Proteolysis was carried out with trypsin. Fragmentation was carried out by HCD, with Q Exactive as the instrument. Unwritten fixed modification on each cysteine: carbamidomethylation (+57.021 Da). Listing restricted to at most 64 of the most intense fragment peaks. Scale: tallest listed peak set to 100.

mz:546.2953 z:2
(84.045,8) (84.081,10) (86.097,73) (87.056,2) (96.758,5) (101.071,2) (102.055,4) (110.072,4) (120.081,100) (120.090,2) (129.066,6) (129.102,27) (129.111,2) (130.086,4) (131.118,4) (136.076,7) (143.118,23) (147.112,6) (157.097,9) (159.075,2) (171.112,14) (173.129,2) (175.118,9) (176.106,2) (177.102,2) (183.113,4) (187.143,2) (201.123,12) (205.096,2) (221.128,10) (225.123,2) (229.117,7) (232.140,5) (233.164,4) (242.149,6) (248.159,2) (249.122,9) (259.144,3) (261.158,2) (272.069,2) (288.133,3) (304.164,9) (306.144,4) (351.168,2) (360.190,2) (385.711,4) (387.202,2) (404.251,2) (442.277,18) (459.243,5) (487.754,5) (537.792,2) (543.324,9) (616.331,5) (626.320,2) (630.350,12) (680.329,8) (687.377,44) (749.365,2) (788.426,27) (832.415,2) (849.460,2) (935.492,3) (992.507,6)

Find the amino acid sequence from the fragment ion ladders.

With a charge of 2+, the precursor at m/z 546.2953 amounts to 1090.576 Da as a neutral molecule.

y series, read from the C-terminus, starting from water plus a proton (19.018):
y1 175.118: +156.100 = R
y2 232.140: +57.022 = G
y4 442.277: +210.137 = possibly L/I + P
y5 543.324: +101.047 = T
y6 630.350: +87.026 = S
y7 687.377: +57.027 = G
y8 788.426: +101.049 = T
y9 935.492: +147.066 = F
y10 992.507: +57.015 = G
Delta mass, final y ion to intact peptide (MH+): 99.08 = V

b series | from N-terminus | start H+ (1.007):
b ion 157.097: +156.090 = possibly R, or G + V
b ion 304.164: +147.067 = F

What the steps support is VGFTGST[210.137 Da]GR; they leave the rest open.

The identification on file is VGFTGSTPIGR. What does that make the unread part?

- PI: calculated 210.137, observed 210.137
Total: 1090.577 Da calculated, 1090.576 Da from the precursor.

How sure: 99%
Fragment assignments: y(1) +R 175.118, y(2) +G 232.140, y(4) +PI 442.277, y(5) +T 543.324, y(6) +S 630.350, y(7) +G 687.377, y(8) +T 788.426, y(9) +F 935.492, y(10) +G 992.507, b(2) +VG 157.097, b(3) +F 304.164, y(8)-18^2 385.711, y(9)-18^2 459.243, y(10)-18^2 487.754, b(4)-18 387.202, a(2) 129.102, int IG-28 143.118, int TG 159.075, int IG 171.112, int GF-28 177.102, int GF 205.096, int FT-28 221.128, int FT 249.122, int GFT-18 288.133, int GFT 306.144, Imm-L/I 86.097, Imm-F 120.081